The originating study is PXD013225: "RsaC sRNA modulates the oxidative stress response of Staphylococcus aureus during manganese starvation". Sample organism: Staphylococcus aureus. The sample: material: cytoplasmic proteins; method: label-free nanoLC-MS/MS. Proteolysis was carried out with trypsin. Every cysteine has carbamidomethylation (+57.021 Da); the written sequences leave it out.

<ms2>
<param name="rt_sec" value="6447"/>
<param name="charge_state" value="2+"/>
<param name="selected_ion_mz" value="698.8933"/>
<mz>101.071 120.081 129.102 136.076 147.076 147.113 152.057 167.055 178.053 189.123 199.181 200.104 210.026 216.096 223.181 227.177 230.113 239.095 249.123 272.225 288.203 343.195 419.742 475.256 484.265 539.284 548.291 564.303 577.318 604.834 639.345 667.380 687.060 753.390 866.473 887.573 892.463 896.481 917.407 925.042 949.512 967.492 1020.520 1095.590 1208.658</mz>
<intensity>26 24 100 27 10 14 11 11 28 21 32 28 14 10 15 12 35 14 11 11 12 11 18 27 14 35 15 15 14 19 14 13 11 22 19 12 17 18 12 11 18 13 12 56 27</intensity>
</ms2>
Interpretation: AQKPVDNITQIIG [high, 99%]
Modified residues: none | Elemental formula: C61H105N17O20 | Error: -0.1 ppm | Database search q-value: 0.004 | Species: Staphylococcus aureus | Termini: one end was not made by the enzyme | Stretches of unproven order: A1-Q2, K3-D6, I12-G13
Annotation:
189.123  y2
200.104  b2
639.345  b6
753.390  b7
866.473  b8
484.265  b9^2
1095.590  b10
548.291  b10^2
1208.658  b11
604.834  b11^2
949.512  b9-H2O
475.256  b9-H2O^2
539.284  b10-H2O^2
343.195  int(ITQ)
101.071  imm. Q